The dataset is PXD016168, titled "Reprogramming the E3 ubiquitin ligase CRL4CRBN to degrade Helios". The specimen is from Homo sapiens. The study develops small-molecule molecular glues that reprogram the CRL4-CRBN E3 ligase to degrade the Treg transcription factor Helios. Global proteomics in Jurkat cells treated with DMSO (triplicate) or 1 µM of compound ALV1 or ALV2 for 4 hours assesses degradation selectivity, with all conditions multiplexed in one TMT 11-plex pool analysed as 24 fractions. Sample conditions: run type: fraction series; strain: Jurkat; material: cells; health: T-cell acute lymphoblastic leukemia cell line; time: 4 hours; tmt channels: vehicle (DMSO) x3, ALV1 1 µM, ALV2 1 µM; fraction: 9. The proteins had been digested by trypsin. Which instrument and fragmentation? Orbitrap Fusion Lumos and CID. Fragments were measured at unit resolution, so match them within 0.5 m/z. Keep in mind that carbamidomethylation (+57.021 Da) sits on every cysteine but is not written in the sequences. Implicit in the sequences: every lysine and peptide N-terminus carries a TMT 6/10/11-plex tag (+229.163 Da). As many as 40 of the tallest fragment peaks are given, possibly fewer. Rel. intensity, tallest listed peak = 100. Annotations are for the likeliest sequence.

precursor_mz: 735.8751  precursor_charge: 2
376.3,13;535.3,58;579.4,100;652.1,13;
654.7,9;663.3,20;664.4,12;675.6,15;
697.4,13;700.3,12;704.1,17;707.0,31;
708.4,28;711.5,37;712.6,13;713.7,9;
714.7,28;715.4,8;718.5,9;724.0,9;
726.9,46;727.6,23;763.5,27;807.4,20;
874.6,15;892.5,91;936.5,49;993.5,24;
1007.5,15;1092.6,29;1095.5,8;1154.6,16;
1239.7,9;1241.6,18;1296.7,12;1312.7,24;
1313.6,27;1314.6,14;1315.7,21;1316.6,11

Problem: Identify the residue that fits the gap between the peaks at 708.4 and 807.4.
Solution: The two peaks differ by 99.0; this matches valine (V), residue mass 99.1.

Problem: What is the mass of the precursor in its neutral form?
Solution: A neutral mass of 1469.736 Da follows from (m/z − 1.00728) × 2.

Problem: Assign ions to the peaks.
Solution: 535.3 y5 | 664.4 y6 +E | 763.5 y7 +V | 892.5 y8 +E | 1007.5 y9 +D | 1154.6 y10 +F | 579.4 b3 +SFD | 708.4 b4 +E | 807.4 b5 +V | 936.5 b6 +E | 993.5 b7 +G | 1092.6 b8 +V | 1239.7 b9 +F | 1296.7 b10 +G | 726.9 parent-H2O^2+

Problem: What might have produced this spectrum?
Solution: SFDEVEGVFGR
Confidence: 99%
Also possible: none in contention

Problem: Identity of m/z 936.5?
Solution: m/z 936.5 corresponds to b6, i.e. the first 6 residues (SFDEVE), charge 1+.

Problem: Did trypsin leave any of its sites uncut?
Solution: Zero missed sites.

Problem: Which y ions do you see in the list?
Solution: y5, y6, y7, y8, y9 and y10.